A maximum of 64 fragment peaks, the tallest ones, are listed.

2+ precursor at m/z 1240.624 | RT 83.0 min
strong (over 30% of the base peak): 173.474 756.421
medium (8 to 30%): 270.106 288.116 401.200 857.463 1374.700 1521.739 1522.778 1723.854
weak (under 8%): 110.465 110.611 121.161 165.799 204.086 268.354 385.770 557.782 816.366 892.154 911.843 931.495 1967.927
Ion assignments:
y7: 756.42
y8: 857.46
y13: 1374.70
y16: 1723.85
b3: 288.12
b4: 401.20
b3-H2O: 270.11
Assignment: GETLLDQTTFTDTSITPVNEVAK, 90%
Modified residues: none
Elemental formula: C107H174N26O41
Calculated mass: 2479.2330 Da
Protein match: Vascular cell adhesion protein 1 (H4Q32_009832, A0ABQ8MTB4)
Species: Labeo rohita
Neutral mass: 2479.233 Da

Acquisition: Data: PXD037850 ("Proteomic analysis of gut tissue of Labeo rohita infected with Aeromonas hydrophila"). The sample derives from Labeo rohita. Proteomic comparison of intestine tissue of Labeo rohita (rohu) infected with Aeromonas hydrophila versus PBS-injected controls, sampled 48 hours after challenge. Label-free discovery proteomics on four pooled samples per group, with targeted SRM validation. Sample conditions: material: intestine tissue; treatment: vehicle (PBS injection); time: 48 hours post infection. Protein digestion was performed with trypsin. Instrument = Orbitrap Fusion; fragmentation = HCD.